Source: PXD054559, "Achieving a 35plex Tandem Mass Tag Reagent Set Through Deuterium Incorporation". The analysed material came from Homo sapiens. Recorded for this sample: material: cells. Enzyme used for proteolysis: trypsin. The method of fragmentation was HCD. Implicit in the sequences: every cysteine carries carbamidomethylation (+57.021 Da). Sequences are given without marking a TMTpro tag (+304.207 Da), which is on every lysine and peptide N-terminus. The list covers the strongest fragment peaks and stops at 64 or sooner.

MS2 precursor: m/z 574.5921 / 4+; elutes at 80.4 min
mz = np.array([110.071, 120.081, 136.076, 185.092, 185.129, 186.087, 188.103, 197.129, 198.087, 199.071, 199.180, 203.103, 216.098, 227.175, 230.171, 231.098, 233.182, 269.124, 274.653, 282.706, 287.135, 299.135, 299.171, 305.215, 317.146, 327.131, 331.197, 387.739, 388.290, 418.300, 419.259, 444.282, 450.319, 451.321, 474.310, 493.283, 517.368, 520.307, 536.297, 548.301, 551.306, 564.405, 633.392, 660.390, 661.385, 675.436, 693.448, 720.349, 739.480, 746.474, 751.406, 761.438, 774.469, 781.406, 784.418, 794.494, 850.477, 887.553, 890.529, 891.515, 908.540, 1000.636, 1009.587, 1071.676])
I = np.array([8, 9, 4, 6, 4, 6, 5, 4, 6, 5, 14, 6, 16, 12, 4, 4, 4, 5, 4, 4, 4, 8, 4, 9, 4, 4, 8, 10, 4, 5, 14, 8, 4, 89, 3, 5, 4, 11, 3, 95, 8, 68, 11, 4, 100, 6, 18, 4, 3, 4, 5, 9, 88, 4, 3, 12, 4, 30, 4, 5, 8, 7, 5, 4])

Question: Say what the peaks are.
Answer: 185.092 (internal TT-H2O); 185.129 (internal LA); 186.087 (internal AN); 188.103 (internal NT-CO); 198.087 (internal NT-H2O); 199.180 (internal II-CO); 203.103 (internal TT); 216.098 (internal NT); 227.175 (internal II); 231.098 (internal TE); 269.124 (internal ANT-H2O); 282.706 (y(2)++); 287.135 (internal ANT); 299.135 (internal NTT-H2O); 299.171 (internal LAN); 305.215 (tag ion); 317.146 (internal NTT); 419.259 (b(1)); 451.321 (y(1)); 520.307 (a(2)); 548.301 (b(2)); 564.405 (y(2)); 633.392 (a(3)); 661.385 (b(3)); 675.436 (y(3)-H2O); 693.448 (y(3)); 746.474 (a(4)); 774.469 (b(4)); 794.494 (y(4)); 887.553 (b(5)); 890.529 (y(5)-H2O); 891.515 (y(5)-NH3); 908.540 (y(5)); 1000.636 (b(6)); 1009.587 (y(6)); 1071.676 (b(7))

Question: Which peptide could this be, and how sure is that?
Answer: NEIIILANTTNTELK
Confidence in the match: firm
Other contenders: none found